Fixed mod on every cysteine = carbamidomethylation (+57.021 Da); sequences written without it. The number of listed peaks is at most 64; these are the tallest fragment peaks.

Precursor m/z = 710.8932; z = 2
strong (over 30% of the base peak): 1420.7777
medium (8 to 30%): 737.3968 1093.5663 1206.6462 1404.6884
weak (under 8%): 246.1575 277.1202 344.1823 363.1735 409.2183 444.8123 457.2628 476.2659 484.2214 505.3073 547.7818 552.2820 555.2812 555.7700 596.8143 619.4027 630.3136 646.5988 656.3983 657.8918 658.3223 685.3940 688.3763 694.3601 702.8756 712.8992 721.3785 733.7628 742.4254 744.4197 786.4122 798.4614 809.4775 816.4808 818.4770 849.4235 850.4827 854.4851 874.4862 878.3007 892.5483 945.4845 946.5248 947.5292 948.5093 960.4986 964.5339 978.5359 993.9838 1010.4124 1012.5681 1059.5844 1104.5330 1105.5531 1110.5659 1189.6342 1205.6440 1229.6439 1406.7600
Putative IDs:
#1 TLIENLNK[+86.0368]YAR, 0.90
Formula: C63H105N17O20 | Calculated mass: 1419.7722 Da | Explained intensity: 55% | Backbone bonds with an ion: 7 of 10 | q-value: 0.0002 | Protein's organism: Mus musculus
Ions assigned:
- 1420.7777: parent
- 737.3968: y5
- 1093.5663: y8
- 1206.6462: y9
- 457.2628: b4
- 850.4827: y6
- 1189.6342: y9-NH3
- 409.2183: y3
- 964.5339: y7
- 246.1575: y2
- 1012.5681: b8
- 1229.6439: b10-NH3

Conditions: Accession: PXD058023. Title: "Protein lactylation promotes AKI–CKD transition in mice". The sample comes from Mus musculus. Conditions of this sample: material: kidney. Enzyme: trypsin. What were the spectra measured on? timsTOF Pro. Note that fragments of known charge are reported as if singly charged.